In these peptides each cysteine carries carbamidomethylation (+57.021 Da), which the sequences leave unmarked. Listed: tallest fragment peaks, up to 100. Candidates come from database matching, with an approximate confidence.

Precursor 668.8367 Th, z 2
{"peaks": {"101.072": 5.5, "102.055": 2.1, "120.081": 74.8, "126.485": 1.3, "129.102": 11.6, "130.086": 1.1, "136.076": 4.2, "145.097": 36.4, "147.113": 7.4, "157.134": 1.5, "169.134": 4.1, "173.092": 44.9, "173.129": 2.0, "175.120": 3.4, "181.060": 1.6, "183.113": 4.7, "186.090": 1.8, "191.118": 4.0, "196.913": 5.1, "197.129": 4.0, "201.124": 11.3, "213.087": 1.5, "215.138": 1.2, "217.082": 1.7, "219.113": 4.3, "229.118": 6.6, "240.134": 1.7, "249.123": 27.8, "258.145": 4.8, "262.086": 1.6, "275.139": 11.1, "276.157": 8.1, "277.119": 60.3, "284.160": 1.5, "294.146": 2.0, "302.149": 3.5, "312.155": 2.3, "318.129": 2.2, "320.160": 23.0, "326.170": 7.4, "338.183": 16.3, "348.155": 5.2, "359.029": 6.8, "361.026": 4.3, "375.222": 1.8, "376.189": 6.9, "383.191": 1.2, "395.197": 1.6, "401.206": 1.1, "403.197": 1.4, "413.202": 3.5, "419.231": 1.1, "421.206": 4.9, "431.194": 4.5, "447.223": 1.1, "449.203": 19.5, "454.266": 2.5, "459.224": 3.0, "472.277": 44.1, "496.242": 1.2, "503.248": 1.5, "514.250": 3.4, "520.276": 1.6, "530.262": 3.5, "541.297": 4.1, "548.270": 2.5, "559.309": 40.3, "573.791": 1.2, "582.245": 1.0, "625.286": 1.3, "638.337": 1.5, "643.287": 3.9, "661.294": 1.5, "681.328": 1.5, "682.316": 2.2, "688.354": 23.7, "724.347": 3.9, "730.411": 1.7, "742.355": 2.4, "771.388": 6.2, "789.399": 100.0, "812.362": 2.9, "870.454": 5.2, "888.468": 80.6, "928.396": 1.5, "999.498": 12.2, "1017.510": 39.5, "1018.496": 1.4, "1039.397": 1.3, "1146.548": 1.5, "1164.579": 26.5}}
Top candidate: TAFEVTESPVEK
Estimated probability: 99%
Modified residues: none; Calculated monoisotopic mass: 1335.6558 Da; Share of listed intensity explained: 87%; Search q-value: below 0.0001; Measured neutral mass: 1335.659 Da; Stretches of unproven order: T1-A2
Explained peaks: 102.055 [Imm-E], 120.081 [Imm-F], 129.102 [y(1)-H2O+], 130.086 [y(1)-NH3+], 145.097 [a(2)+], 147.113 [y(1)+], 169.134 [internal PV-CO], 173.092 [b(2)+], 173.129 [internal VT-CO], 183.113 [internal VT-H2O], 191.118 [internal AF-CO], 197.129 [internal PV], 201.124 [internal VT], 217.082 [internal ES], 219.113 [internal AF], 229.118 [internal EV], 249.123 [internal FE-CO], 258.145 [y(2)-H2O+], 276.157 [y(2)+], 277.119 [internal FE], 284.160 [internal SPV], 302.149 [b(3)-H2O+], 318.129 [internal TES], 320.160 [b(3)+], 326.170 [internal PVE], 348.155 [internal AFE], 375.222 [y(3)+], 376.189 [internal FEV], 413.202 [internal ESPV], 421.206 [a(4)+], 431.194 [b(4)-H2O+], 447.223 [internal AFEV], 449.203 [b(4)+], 454.266 [y(4)-H2O+], 472.277 [y(4)+], 520.276 [a(5)+], 530.262 [b(5)-H2O+], 541.297 [y(5)-H2O+], 548.270 [b(5)+], 559.309 [y(5)+], 573.791 [y(10)-H2O++], 688.354 [y(6)+], 771.388 [y(7)-H2O+], 789.399 [y(7)+], 870.454 [y(8)-H2O+], 888.468 [y(8)+], 999.498 [y(9)-H2O+], 1017.510 [y(9)+], 1164.579 [y(10)+]

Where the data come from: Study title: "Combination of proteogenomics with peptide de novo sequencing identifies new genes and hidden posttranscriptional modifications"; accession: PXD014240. Sample source (organism): Sordaria macrospora. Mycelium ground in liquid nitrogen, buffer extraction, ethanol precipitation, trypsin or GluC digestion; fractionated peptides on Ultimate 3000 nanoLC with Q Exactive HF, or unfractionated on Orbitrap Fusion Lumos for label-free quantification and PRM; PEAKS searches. Conditions of this sample: strain: R19027 (wild type); genotype: wild type; genome: PRJNA391581; material: mycelium; time: 7 days; medium: BMM liquid medium; method: trypsin digestion, pH 8. The protease here was trypsin.